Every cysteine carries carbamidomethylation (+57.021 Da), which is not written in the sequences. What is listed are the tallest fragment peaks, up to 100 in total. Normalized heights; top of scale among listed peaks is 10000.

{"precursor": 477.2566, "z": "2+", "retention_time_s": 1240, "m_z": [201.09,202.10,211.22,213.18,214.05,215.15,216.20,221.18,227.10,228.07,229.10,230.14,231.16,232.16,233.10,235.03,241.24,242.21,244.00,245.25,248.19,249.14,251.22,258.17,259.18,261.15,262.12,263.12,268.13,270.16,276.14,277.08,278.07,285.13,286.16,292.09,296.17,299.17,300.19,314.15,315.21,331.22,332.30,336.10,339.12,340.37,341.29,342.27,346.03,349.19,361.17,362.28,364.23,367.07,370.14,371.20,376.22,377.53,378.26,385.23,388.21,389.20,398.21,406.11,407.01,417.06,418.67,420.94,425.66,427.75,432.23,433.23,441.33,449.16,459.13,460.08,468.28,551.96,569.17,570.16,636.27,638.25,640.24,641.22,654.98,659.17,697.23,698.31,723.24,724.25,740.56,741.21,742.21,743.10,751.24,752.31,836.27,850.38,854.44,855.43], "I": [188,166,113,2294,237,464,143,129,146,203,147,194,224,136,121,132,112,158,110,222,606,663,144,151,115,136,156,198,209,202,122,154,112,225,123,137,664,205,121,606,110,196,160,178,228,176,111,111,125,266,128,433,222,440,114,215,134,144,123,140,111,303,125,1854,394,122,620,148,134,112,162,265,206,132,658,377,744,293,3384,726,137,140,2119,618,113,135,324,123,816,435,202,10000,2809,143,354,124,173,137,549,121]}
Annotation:
349.19 y3 +SSR
406.11 y4 +G
569.17 y5 +Y
285.13 y5++
640.24 y6 +A
741.21 y7 +T
371.20 y7++
854.44 y8 +I
213.18 b2 +VI
314.15 b3 +T
389.20 y4-NH3
723.24 y7-H2O
296.17 b3-H2O
367.07 b4-H2O
407.01 y4 13C
570.16 y5 13C
641.22 y6 13C
742.21 y7 13C
855.43 y8 13C
Leading candidate: VITAYGSSR [99%]
Precursor error: +0.9 ppm
Intensity explained: 63%
Cleavages seen: 6 of 8
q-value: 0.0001
Protein match: tRNA nuclease WapA (wapA, Q07833)
Residues: 2305-2313
Residues the ladder does not order: S7-R9

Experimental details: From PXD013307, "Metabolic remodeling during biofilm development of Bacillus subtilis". Species: Bacillus subtilis subsp. subtilis NCIB 3610 = ATCC 6051 = DSM 10. Experimental condition: strain: NCIB 3610; material: pellicle biofilm cells; time: 32 h. The protein sample was treated with trypsin for digestion. Fragmentation method: HCD. Fragments were measured at unit resolution, so match them within 0.5 m/z.